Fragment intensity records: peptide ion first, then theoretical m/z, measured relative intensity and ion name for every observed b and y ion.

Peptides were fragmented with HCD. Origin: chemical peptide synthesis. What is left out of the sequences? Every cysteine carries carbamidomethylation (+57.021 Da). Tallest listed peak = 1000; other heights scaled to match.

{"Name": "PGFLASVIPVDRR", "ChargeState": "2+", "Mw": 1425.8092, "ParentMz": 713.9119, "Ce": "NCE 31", "peaks": [[155.081,170,"b2"],[175.119,470,"y1"],[302.150,490,"b3"],[331.220,1000,"y2"],[415.234,200,"b4"],[486.271,390,"b5"],[545.315,50,"y4"],[563.341,50,"y10++"],[573.303,140,"b6"],[636.875,100,"y11++"],[642.368,270,"y5"],[665.385,90,"y12++"],[672.372,170,"b7"],[755.452,120,"y6"],[785.456,240,"b8"],[854.521,50,"y7"],[941.553,150,"y8"],[1012.590,110,"y9"],[1096.604,160,"b11"],[1252.705,90,"b12"]]}

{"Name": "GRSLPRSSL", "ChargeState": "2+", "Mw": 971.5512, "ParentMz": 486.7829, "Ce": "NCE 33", "peaks": [[132.102,211,"y1"],[214.130,263,"b2"],[219.134,263,"y2"],[301.162,105,"b3"],[334.204,421,"b6++"],[377.720,158,"b7++"],[414.246,421,"b4"],[421.236,316,"b8++"],[559.320,1000,"y5"],[672.404,316,"y6"],[759.436,1000,"y7"]]}

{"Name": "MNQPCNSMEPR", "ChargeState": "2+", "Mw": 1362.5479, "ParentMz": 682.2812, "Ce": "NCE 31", "peaks": [[175.119,80,"y1"],[246.091,920,"b2"],[272.172,390,"y2"],[374.149,240,"b3"],[401.214,50,"y3"],[495.710,130,"y8++"],[532.255,80,"y4"],[616.761,470,"y10++"],[619.287,70,"y5"],[733.330,80,"y6"],[893.360,80,"y7"],[990.413,1000,"y8"],[1118.472,750,"y9"]]}

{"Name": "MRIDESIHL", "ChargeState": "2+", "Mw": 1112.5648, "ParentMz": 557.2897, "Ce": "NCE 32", "peaks": [[132.102,30,"y1"],[269.161,480,"y2"],[288.149,20,"b2"],[366.671,10,"b6++"],[469.277,20,"y4"],[491.742,250,"b8++"],[516.260,120,"b4"],[598.320,30,"y5"],[645.302,80,"b5"],[713.346,20,"y6"],[732.334,340,"b6"],[826.430,30,"y7"],[845.419,1000,"b7"],[982.477,20,"b8"]]}

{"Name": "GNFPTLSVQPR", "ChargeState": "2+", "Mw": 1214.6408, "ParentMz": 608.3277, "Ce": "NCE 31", "peaks": [[172.072,440,"b2"],[175.119,50,"y1"],[272.172,210,"y2"],[319.140,120,"b3"],[400.230,140,"y3"],[449.261,610,"y8++"],[499.299,120,"y4"],[522.795,150,"y9++"],[586.331,520,"y5"],[699.415,300,"y6"],[800.462,330,"y7"],[897.515,1000,"y8"],[1044.584,20,"y9"]]}

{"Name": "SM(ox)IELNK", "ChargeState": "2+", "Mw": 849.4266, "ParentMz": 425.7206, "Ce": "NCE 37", "peaks": [[147.113,560,"y1"],[235.075,760,"b2"],[261.156,1000,"y2"],[348.159,100,"b3"],[374.240,570,"y3"],[477.201,50,"b4"],[503.282,400,"y4"],[616.366,370,"y5"]]}

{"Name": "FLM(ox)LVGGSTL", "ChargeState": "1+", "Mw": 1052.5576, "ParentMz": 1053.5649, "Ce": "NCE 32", "peaks": [[261.160,120,"b2"],[408.195,1000,"b3"],[434.225,20,"y5"],[521.279,270,"b4"],[533.293,60,"y6"],[620.348,60,"b5"],[646.377,10,"y7"],[677.369,20,"b6"],[734.391,20,"b7"]]}